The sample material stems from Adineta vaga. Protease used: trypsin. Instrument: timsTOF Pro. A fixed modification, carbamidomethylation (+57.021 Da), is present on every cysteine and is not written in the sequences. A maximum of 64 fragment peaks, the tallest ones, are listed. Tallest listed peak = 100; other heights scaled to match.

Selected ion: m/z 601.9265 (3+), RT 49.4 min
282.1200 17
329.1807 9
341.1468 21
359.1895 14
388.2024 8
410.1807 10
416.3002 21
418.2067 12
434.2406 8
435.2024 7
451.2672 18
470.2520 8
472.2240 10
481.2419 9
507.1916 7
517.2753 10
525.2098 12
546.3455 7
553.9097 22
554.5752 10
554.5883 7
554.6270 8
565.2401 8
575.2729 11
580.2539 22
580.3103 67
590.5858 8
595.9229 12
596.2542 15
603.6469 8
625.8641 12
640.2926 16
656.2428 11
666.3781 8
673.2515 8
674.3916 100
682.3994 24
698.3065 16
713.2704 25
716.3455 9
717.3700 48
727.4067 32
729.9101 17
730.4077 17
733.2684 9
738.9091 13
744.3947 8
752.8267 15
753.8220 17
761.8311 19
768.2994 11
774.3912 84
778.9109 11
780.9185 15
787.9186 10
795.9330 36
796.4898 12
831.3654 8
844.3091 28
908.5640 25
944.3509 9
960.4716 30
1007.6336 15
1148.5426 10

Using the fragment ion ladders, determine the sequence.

The precursor ion (m/z 601.9265, charge 3+) has a neutral mass of 1802.758 Da.

For the y series, read from the C-terminus and start from water plus a proton (19.018):
y? 451.2672: +432.2494 = a gap of unknown composition
y? 580.3103: +129.0431 = E
y? 717.3700: +137.0597 = H
y? 774.3912: +57.0212 = G
y? 960.4716: +186.0804 = W
y? 1148.5426: +188.0710 = a mass that would fit G + M, or S + T
Going from the last y ion to the whole peptide (MH+): 655.22 = a gap of unknown composition

b series, read from the N-terminus, beginning at a proton (1.007):
b? 282.1200: +281.1127 = a gap of unknown composition
b? 410.1807: +128.0607 = Q
b? 525.2098: +115.0291 = D
b? 656.2428: +131.0330 = M
b? 713.2704: +57.0276 = G
b? 844.3091: +131.0387 = M

These steps get as far as [281.1127]QDMGMWGHE[432.2494], leaving the gaps open.

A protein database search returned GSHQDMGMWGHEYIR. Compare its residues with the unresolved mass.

281.1127 = GSH (calculated 281.112)
432.2494 = YIR (calculated 432.249)
Peptide mass: 1802.762 Da (calculated).

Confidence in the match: 0.99
Fragment ions: y6 at 774.3912 | y4 at 580.3103 | y5 at 717.3700 | y7 at 960.4716 | b8 at 844.3091 | b7 at 713.2704 | y13+++ at 553.9097 | y12++ at 761.8311 | y3 at 451.2672 | b3 at 282.1200 | y10++ at 640.2926 | p-NH3+++ at 596.2542 | y12-H2O++ at 752.8267 | y5++ at 359.1895 | p-H2O+++ at 595.9229 | b5 at 525.2098 | b6 at 656.2428 | y7-NH3++ at 472.2240 | b4 at 410.1807 | y9 at 1148.5426 | y3-NH3 at 434.2406 | b5-H2O at 507.1916